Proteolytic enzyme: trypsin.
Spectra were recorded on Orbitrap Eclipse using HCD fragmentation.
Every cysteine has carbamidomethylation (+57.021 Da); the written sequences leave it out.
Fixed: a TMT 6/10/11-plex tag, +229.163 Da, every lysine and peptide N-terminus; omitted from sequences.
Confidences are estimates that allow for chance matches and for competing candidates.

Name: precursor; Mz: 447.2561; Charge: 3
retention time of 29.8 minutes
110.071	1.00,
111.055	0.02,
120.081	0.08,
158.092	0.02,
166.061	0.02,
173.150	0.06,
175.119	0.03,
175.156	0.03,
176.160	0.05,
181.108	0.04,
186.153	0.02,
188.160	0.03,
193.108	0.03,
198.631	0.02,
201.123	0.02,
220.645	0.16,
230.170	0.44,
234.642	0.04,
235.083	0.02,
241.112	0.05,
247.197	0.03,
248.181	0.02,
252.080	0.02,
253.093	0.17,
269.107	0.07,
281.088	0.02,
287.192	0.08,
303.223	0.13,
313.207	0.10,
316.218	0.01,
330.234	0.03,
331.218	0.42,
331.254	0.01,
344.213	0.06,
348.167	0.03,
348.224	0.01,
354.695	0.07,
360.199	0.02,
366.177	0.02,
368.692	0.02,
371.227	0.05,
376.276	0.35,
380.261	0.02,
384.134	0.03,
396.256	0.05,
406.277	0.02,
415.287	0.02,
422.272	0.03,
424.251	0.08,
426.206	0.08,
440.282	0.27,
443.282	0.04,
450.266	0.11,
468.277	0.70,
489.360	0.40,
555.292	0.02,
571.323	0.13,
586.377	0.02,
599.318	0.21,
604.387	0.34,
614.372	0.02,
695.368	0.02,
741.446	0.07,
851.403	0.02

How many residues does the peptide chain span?
7 residues in total.

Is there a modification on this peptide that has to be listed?
No reportable modification.

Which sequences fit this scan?
THMHDLK
Est. probability: 99%

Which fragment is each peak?
376.276	y1
489.360	y2
604.387	y3
741.446	y4
371.227	y4++
331.218	b1
468.277	b2
234.642	b2++
599.318	b3
368.692	b4++
851.403	b5
426.206	b5++
586.377	y3-H2O
450.266	b2-H2O
303.223	a1
440.282	a2
571.323	a3
241.112	int. HM-CO
253.093	int. HD
269.107	int. HM
366.177	int. HDL
384.134	int. MHD
110.071	immonium H
230.170	cleaved tag

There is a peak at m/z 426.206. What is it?
Identity of m/z 426.206: b5++ - the first 5 residues (THMHD), charge 2+.

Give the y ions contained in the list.
y1, y2, y3 and y4.